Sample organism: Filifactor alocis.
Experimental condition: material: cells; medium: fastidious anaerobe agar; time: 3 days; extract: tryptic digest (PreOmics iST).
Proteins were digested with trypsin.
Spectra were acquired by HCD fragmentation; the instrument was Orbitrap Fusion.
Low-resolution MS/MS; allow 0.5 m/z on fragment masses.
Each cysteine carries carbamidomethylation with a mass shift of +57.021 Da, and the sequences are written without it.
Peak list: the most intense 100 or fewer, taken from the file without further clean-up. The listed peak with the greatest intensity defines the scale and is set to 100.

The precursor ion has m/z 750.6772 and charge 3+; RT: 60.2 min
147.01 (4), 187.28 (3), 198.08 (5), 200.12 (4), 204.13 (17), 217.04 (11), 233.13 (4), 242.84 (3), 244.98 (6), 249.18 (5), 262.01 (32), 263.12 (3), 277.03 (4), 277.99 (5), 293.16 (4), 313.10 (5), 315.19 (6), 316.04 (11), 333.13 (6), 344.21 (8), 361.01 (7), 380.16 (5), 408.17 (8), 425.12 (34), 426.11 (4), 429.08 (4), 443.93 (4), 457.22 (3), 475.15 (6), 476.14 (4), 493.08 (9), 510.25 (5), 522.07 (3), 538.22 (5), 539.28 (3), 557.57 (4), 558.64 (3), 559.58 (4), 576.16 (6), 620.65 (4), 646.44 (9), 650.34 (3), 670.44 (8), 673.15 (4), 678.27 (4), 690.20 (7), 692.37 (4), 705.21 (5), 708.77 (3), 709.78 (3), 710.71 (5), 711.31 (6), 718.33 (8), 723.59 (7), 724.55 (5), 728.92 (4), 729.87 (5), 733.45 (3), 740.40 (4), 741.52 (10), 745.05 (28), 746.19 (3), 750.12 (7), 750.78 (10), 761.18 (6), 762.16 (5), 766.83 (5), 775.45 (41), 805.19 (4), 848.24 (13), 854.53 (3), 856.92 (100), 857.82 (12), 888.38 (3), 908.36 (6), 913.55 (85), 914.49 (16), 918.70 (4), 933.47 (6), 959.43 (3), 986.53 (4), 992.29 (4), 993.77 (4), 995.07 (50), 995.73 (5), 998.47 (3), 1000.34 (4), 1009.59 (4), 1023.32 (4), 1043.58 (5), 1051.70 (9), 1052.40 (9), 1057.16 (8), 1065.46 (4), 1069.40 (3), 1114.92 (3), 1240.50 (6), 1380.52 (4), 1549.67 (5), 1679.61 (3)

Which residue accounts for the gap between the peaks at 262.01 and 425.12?
The peaks are 163.11 apart, matching tyrosine (Y) with residue mass 163.06.

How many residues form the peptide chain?
The peptide has 18 residues.

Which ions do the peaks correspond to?
m/z 147.01: y1+
m/z 204.13: y2+
m/z 333.13: y3+
m/z 576.16: y5+
m/z 690.20: y6+
m/z 761.18: y7+
m/z 908.36: y8+
m/z 646.44: y11++
m/z 1549.67: y13+
m/z 775.45: y13++
m/z 856.92: y14++
m/z 913.55: y15++
m/z 995.07: y16++
m/z 262.01: b2+
m/z 425.12: b3+
m/z 538.22: b4+
m/z 315.19: y3-H2O+
m/z 316.04: y3-NH3+
m/z 408.17: b3-NH3+
m/z 848.24: y14-H2O++ or y14-NH3++
m/z 1052.40: b17++ or y17++
m/z 426.11: b3+ isotope

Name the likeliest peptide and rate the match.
{"M(+15.99)NYIYEENRIFANNEEGK": "very high"}

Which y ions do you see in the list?
y1, y2, y3, y5, y6, y7, y8, y11, y13, y14, y15 and y16.

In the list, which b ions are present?
b2, b3 and b4.

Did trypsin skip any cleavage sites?
Number missed: 1, directly after R9.